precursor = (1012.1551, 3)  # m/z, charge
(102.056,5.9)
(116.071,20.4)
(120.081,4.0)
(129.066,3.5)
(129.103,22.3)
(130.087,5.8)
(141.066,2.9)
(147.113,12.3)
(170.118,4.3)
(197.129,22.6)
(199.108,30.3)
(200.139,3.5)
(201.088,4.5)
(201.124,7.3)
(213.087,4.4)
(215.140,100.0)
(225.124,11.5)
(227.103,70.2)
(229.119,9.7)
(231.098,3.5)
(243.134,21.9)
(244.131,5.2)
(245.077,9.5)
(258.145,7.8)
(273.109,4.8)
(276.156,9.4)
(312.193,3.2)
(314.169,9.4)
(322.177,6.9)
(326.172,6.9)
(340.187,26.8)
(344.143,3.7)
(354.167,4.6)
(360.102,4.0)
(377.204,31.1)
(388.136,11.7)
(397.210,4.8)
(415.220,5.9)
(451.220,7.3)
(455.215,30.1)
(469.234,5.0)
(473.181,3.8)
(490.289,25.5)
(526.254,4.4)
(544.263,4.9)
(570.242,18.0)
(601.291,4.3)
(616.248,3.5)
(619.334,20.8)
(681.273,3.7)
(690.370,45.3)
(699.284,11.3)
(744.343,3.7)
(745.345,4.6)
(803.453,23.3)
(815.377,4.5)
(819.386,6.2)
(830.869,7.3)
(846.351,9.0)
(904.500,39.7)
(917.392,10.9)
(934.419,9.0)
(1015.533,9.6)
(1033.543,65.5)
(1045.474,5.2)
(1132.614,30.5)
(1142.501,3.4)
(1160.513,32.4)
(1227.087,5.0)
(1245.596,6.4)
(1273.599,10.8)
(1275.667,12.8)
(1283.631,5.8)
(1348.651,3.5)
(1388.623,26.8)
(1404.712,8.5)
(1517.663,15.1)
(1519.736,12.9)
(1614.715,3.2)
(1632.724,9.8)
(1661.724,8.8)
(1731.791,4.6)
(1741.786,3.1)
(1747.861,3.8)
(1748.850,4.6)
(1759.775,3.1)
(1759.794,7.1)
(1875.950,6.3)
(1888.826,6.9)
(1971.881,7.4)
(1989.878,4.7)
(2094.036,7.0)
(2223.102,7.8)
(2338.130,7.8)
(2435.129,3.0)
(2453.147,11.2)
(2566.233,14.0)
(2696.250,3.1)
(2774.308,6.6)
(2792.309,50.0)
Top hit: ELPELDDEFAKDIDEE(+14.02)VETLAELTEK
Certainty: high, 90%
Alternative assignments: none
Error: -0.2 ppm | Matched intensity: 76% | Backbone bonds with an ion: 22 of 25 | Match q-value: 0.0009 | Protein match: Trigger factor (tig, P80698) | Protein positions: 246-271 | Taxon: Bacillus subtilis
Ion assignments:
a1	102.056
imm(F)	120.081
y1-H2O	129.103
y1-NH3	130.087
y1	147.113
int PE-CO	199.108
int AK	200.139
int AE	201.088
int LD-CO	201.124
int ET-H2O	213.087
a2	215.140
b2-H2O	225.124
int PE	227.103
int LD	229.119
int ET	231.098
b2	243.134
int KD	244.131
int DE	245.077
y2-H2O	258.145
int EE(+14.02)	273.109
y2	276.156
a3	312.193
int LAE	314.169
b3-H2O	322.177
b3	340.187
int DDE	360.102
y3	377.204
int DEE(+14.02)	388.136
int ETLA	415.220
b4-H2O	451.220
int PELD	455.215
b4	469.234
y4	490.289
int PELDD	570.242
y5	619.334
y6	690.370
int PELDDE	699.284
y7	803.453
y8	904.500
y9-H2O	1015.533
y9	1033.543
y10	1132.614
y21(2+)	1227.087
y11	1275.667
y22(2+)	1283.631
y12	1404.712
y13	1519.736
a15	1731.791
b15-H2O	1741.786
y15	1747.861
y15 isotope	1748.850
b15	1759.794
y16	1875.950
y18	2094.036
y19	2223.102
y20	2338.130
y21-H2O	2435.129
y21	2453.147
y22	2566.233
y24-H2O	2774.308
y24	2792.309

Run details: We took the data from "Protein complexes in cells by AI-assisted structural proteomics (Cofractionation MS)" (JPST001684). The sample was prepared from Bacillus subtilis subsp. subtilis str. 168. Conditions of this sample: strain: 168. Cleavage enzyme: trypsin. Spectrometer: Q Exactive.